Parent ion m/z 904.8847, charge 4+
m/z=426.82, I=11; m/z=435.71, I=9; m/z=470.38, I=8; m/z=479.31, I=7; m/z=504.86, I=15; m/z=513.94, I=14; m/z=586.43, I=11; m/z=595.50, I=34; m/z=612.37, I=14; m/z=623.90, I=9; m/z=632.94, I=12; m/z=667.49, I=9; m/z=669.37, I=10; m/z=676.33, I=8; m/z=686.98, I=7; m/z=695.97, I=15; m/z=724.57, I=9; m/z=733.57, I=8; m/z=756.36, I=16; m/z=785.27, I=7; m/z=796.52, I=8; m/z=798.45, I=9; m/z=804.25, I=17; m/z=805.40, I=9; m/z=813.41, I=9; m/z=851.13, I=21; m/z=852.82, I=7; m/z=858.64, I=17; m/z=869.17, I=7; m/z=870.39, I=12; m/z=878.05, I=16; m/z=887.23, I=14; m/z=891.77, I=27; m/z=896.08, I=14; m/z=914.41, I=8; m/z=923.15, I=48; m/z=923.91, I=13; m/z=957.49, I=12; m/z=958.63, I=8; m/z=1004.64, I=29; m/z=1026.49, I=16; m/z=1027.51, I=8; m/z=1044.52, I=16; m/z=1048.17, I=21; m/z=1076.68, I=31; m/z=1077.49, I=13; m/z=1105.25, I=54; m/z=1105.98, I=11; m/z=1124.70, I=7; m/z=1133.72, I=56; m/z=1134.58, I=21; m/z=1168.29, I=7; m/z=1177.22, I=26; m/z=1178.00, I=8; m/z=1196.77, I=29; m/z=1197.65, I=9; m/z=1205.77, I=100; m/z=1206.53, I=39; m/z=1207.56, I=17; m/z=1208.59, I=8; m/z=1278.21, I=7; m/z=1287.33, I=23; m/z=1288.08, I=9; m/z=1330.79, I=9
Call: [TMTpro]-GSYGSGGSSYGSGGGSYGSGGGGGGHGSYGSGSSSGGYR (90%)
Molecular formula: C141[13C]7H211N45[15N]2O60
Calculated mass: 3615.5080 Da
Mass error: +0.5 ppm
Bonds covered: 17 of 38
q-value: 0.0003
Taxon: Homo sapiens
Stretches of unproven order: G1-Y3, G18-S19, G20-Y29, G30-R39
Interpreted peaks: 914.41 = y10, 851.13 = y20^2, 923.15 = y22^2, 1004.64 = y23^2, 1048.17 = y24^2, 1076.68 = y25^2, 1105.25 = y26^2, 1133.72 = y27^2, 1177.22 = y28^2, 1205.77 = y29^2, 804.25 = y29^3, 1287.33 = y30^2, 858.64 = y30^3, 1330.79 = y31^2, 612.37 = b3, 669.37 = b4, 756.36 = b5, 813.41 = b6, 870.39 = b7, 957.49 = b8, 479.31 = b8^2, 676.33 = b12^2, 733.57 = b14^2, 1124.70 = y27-18^2, 1278.21 = y30-18^2, 1026.49 = b9-18, 1044.52 = b9 or b22^2, 958.63 = b8 isotope, 1027.51 = b9-18 isotope

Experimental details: This one is from Homo sapiens. The study asks which host proteins associate with Zika virus subgenomic flaviviral RNA (sfRNA) during infection. HEK293 cells expressing a BoxB-tagged sfRNA or a control RNA motif together with the BASU biotin ligase were infected with Zika virus or mock-infected, and biotinylated proteins were captured on streptavidin and quantified by isobaric-labelled LC-MS/MS. Sample details: strain: HEK293; material: streptavidin pulldown of cell lysate; extract: biotinylated proteins (BASU proximity labelling, streptavidin enrichment); mixed conditions: ZIKV sfRNA-BoxB or control RNA motif, Zika virus or mock infection. Cleavage enzyme: trypsin. The fragmentation method was CID, and the measurements were made on Q Exactive HF. MS2 resolution: low (0.5 m/z tolerance).